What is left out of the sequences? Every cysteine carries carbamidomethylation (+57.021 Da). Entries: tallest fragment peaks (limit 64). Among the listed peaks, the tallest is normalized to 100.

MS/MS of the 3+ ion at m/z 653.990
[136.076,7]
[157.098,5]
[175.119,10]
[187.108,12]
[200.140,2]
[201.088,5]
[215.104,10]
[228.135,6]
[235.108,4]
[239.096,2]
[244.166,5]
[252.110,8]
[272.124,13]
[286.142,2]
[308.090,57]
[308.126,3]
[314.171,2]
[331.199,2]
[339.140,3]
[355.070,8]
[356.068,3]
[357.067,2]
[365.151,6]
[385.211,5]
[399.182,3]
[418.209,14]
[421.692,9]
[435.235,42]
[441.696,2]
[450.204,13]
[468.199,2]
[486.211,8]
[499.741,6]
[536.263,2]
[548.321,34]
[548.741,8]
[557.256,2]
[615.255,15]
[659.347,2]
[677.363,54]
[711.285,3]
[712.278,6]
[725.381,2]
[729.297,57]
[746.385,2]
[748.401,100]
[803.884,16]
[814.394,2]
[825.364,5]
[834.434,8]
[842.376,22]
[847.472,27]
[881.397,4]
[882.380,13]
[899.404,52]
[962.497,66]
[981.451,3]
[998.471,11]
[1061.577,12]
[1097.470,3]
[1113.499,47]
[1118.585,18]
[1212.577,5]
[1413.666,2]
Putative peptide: HNSFENLGVDVAELPYR
Confidence in the match: 0.99
Modifications: none; Monoisotopic mass: 1958.9486 Da; Backbone bonds with an ion: 14 of 16; Order not shown by the fragments: H1-N2, P15-Y16
Peak labels: 136.08 [immonium Y], 157.10 [int GV], 175.12 [y1], 187.11 [int VD-CO], 200.14 [int NL-CO], 201.09 [int AE], 215.10 [int VD], 228.14 [int NL], 235.11 [int SF], 252.11 [b2], 272.12 [int GVD], 286.14 [int DVA], 308.13 [b5 2+], 314.17 [int VDV], 339.14 [b3], 365.15 [b6 2+], 385.21 [int LGVD], 418.21 [y3-NH3], 421.69 [b7 2+], 435.24 [y3], 441.70 [b8-NH3 2+], 450.20 [b8 2+], 468.20 [b4-H2O], 486.21 [b4], 499.74 [b9 2+], 548.32 [y4], 548.74 [b10-NH3 2+], 557.26 [b10 2+], 615.26 [b5], 659.35 [y5-H2O], 677.36 [y5], 711.29 [b6-H2O], 712.28 [b6-NH3], 729.30 [b6], 748.40 [y6], 825.36 [b7-NH3], 842.38 [b7], 847.47 [y7], 881.40 [b8-H2O], 882.38 [b8-NH3], 899.40 [b8], 962.50 [y8], 981.45 [b9-NH3], 998.47 [b9], 1061.58 [y9], 1113.50 [b10], 1118.59 [y10], 1212.58 [b11]

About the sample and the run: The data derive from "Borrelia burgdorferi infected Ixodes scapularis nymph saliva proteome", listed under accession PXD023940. Experimental condition: organism: Ixodes scapularis; material: saliva. Enzyme: trypsin. MS used: Q Exactive.